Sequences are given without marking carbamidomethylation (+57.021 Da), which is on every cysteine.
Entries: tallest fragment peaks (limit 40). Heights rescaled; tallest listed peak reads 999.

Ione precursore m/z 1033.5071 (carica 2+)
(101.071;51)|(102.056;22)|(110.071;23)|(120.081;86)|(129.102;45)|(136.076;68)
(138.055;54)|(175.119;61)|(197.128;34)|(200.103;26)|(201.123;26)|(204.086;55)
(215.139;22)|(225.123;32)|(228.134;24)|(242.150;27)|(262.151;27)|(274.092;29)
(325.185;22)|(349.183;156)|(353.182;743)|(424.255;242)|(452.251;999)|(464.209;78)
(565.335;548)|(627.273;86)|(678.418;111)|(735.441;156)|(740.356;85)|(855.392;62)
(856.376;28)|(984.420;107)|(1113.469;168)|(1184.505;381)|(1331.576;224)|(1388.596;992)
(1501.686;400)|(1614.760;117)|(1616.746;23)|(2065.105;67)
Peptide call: [Gln->pyro-Glu]-QLQVLLGFAEEDIYDSSR (0.99)
Monoisotopic mass: 2065.0004 Da
Bonds covered: 16 of 17
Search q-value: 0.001
Source protein: UTP20 small subunit processome component (UTP20, A0A8V0YC22)
Organism: Gallus gallus
Observed mass: 2065.000 Da
Peak identities: [(175.119, "y1"), (262.151, "y2"), (349.183, "y3"), (464.209, "y4"), (627.273, "y5"), (740.356, "y6"), (855.392, "y7"), (984.420, "y8"), (1113.469, "y9"), (1184.505, "y10"), (1331.576, "y11"), (1388.596, "y12"), (1501.686, "y13"), (1614.760, "y14"), (225.123, "b2"), (353.182, "b3"), (452.251, "b4"), (565.335, "b5"), (678.418, "b6"), (735.441, "b7"), (197.128, "a2"), (325.185, "a3"), (424.255, "a4"), (228.134, "int(QV)"), (242.150, "int(LQ)"), (101.071, "imm. Q"), (102.056, "imm. E"), (120.081, "imm. F"), (136.076, "imm. Y")]

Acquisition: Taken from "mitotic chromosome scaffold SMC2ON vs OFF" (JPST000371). The specimen is from Gallus gallus. Sample details: material: mitotic chromosome scaffold; silac mix: SMC2 on versus SMC2 off. Proteolysis was carried out with trypsin. The experiment used LTQ Orbitrap Velos as its mass spectrometer.